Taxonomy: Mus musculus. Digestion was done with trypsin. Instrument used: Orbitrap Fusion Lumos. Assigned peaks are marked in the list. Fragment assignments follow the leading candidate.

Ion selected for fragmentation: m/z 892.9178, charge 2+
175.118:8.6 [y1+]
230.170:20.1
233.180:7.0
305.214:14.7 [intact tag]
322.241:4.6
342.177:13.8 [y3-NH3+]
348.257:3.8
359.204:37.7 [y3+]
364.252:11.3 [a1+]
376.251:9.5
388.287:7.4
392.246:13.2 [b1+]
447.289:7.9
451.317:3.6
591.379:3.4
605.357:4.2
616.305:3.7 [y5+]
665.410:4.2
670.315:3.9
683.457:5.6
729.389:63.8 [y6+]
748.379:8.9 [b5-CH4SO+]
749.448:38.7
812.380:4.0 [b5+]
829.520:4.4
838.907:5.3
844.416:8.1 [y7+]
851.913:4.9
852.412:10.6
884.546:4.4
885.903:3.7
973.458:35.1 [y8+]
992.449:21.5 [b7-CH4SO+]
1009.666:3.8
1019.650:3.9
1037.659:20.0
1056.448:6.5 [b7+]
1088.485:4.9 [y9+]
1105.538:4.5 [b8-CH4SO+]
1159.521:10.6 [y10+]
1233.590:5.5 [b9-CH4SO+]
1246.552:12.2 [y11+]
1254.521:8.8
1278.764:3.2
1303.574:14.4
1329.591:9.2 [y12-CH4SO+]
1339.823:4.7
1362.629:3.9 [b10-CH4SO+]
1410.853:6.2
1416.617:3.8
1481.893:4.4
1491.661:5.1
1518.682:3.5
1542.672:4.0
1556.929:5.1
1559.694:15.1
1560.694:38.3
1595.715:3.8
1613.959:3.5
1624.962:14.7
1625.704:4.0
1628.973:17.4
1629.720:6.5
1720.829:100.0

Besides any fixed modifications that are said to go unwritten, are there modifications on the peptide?
Yep: a TMTpro tag on the N-terminus and oxidation on M2.

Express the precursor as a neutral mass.
From (m/z − 1.00728) × 2 we get 1783.821 Da.

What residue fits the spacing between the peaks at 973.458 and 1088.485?
The spacing comes out at 115.027. That corresponds to aspartate (D), residue mass 115.027.

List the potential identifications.
[TMTpro]-SM[Oxidation]SADEDLQEPSR
Confidence in the match: 99%
Runners-up: none

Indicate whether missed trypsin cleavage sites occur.
None were missed.

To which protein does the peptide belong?
Negative elongation factor E (Nelfe, P19426), residues 113 to 125.